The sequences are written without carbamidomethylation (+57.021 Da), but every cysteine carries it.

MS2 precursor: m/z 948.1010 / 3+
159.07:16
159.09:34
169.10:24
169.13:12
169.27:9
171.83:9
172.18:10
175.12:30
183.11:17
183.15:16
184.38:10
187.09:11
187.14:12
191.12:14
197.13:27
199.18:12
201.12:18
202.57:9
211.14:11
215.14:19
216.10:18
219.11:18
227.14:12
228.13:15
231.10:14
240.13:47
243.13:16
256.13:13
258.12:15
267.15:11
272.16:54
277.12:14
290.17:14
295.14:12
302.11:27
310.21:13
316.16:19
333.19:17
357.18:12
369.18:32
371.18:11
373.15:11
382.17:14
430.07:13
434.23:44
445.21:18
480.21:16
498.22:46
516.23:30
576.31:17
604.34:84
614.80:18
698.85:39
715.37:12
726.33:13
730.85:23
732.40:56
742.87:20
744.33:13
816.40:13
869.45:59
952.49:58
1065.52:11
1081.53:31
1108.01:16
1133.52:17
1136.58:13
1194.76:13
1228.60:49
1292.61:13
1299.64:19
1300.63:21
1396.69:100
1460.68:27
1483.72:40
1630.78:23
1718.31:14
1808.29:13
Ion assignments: 175.12 = y1+ +R | 333.19 = y3+ +TG | 434.23 = y4+ +T | 604.34 = y6+ +GI | 732.40 = y7+ +Q | 869.45 = y8+ +H | 1292.61 = y11+ +FEM(ox) | 1460.68 = y13+ +PA | 730.85 = y13++ | 516.23 = b4+ | 744.33 = b6+ +LD | 316.16 = y3-NH3+ | 715.37 = y7-NH3+ | 952.49 = y9-CH4SO+ | 1081.53 = y10-CH4SO+ | 1228.60 = y11-CH4SO+ | 1299.64 = y12-CH4SO+ | 1396.69 = y13-CH4SO+ | 698.85 = y13-CH4SO++ | 1483.72 = y14-CH4SO+ | 1630.78 = y15-CH4SO+ | 369.18 = b3-H2O+ | 498.22 = b4-H2O+ | 726.33 = b6-H2O+ | 231.10 = a2+ | 256.13 = internal SPA | 272.16 = internal GIT | 373.15 = internal DWA | 382.17 = internal FFS | 445.21 = internal PAFE | 159.09 = imm. W | 1300.63 = y12-CH4SO+ isotope
Putative peptide: EEKELDWAFFSPAFEM(ox)HQGITTGR
Confidence: very likely, 90%
Modifications: oxidation on M16; Chemical formula: C128H184N32O40S; Calculated mass: 2841.3068 Da; Mass error: -9.0 ppm; Intensity explained: 60%; From protein: NAD-dependent epimerase/dehydratase (Fjoh_5020, A5F9V2); Location: 142-165; Taxon: Flavobacterium johnsoniae; Measured neutral mass: 2841.281 Da; Residues whose order the peaks leave open: E1-E4, L5-D6, W7-S11, P12-A13, F14-M16, G19-I20, T22-G23

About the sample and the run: This sample is of Flavobacterium johnsoniae UW101 origin. Digestion enzyme: trypsin. The data come from Orbitrap Fusion Lumos.